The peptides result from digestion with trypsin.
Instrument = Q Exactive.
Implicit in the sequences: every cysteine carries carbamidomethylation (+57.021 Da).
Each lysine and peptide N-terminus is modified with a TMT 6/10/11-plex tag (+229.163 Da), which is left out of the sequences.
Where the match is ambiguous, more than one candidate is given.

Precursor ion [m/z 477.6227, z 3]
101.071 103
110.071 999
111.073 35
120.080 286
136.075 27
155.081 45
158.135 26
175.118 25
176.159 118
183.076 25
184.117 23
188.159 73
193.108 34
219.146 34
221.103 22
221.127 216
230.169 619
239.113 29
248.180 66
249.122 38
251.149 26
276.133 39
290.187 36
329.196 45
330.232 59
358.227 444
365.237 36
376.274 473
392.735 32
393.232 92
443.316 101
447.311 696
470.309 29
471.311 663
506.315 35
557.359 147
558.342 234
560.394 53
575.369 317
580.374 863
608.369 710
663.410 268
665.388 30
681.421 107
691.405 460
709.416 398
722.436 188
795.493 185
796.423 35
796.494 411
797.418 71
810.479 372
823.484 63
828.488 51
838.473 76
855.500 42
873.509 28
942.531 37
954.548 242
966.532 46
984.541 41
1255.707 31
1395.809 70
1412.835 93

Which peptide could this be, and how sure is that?
QLHTFQAK
Est. probability: 99%

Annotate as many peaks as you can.
| m/z | ion |
|---|---|
| 376.274 | y_1 +K |
| 447.311 | y_2 +A |
| 575.369 | y_3 +Q |
| 722.436 | y_4 +F |
| 823.484 | y_5 +T |
| 358.227 | b_1 +Q |
| 471.311 | b_2 +L |
| 608.369 | b_3 +H |
| 709.416 | b_4 +T |
| 984.541 | b_6 +FQ |
| 557.359 | y_3-18 |
| 558.342 | y_3-17 |
| 942.531 | y_6-18 |
| 691.405 | b_4-18 |
| 838.473 | b_5-18 |
| 966.532 | b_6-18 |
| 330.232 | a_1 |
| 443.316 | a_2 |
| 580.374 | a_3 |
| 681.421 | a_4 |
| 221.103 | int(HT-18) |
| 221.127 | int(TF-28) |
| 239.113 | int(HT) |
| 249.122 | int(TF) |
| 251.149 | int(LH) |
| 276.133 | int(FQ) |
| 101.071 | imm. Q |
| 110.071 | imm. H |
| 120.080 | imm. F |
| 230.169 | whole tag |
| 111.073 | imm. H isotope |

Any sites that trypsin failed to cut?
No missed cleavages.